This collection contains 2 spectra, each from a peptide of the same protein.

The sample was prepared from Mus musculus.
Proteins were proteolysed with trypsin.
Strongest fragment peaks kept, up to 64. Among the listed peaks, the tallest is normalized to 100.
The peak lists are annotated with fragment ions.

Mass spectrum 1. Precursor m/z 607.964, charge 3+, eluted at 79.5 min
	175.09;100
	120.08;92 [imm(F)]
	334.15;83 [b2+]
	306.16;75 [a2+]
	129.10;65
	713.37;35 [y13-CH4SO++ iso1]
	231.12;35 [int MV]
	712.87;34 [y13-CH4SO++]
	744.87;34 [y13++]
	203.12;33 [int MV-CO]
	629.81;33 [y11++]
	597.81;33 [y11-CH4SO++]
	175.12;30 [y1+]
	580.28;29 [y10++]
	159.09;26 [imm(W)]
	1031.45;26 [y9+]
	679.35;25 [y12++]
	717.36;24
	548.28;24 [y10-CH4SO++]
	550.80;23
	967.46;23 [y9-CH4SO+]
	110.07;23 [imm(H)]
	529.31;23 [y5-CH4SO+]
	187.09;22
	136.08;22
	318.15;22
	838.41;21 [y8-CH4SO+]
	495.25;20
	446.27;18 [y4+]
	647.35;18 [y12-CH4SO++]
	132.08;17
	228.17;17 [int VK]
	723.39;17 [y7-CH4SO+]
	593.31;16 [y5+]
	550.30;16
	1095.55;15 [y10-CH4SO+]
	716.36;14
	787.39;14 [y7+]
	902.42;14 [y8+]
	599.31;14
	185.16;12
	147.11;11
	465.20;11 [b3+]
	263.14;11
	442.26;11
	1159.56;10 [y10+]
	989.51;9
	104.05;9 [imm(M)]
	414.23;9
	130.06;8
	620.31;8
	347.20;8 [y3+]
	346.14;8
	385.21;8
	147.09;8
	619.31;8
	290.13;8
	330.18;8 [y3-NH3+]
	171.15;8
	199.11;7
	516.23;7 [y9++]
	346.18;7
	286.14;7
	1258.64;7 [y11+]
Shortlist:
#1 FWMVVKEDGHM[Oxidation]VTAR - high

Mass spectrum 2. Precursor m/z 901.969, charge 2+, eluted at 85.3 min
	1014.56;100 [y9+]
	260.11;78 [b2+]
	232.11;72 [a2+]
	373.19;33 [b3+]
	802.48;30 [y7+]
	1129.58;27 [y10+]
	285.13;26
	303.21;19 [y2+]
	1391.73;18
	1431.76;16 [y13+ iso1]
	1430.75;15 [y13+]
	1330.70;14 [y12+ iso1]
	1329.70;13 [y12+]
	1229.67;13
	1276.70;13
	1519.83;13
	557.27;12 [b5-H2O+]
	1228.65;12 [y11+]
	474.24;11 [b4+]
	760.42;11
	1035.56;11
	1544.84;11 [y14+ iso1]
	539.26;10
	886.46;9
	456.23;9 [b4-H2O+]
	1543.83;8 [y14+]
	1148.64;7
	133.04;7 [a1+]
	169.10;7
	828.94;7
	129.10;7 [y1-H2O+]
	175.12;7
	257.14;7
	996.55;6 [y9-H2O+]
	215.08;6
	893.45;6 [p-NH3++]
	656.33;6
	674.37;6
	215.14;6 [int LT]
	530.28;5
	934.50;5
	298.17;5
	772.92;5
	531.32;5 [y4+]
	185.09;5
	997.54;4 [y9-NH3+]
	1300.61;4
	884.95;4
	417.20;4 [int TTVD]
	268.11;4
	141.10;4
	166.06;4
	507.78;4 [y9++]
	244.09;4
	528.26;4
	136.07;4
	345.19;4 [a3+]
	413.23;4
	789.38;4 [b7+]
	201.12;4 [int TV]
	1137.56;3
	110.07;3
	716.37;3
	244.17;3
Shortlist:
#1 C[Carbamidomethyl]VLTTVDPDTGIIDRK - high

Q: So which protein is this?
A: Mitochondrial amidoxime reducing component 2 (Mtarc2, Q922Q1).

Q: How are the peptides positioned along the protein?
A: FWMVVKEDGHMVTAR (92-106), CVLTTVDPDTGIIDRK (274-289).

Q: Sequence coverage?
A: They cover 9% of the protein, 31 of its 338 residues.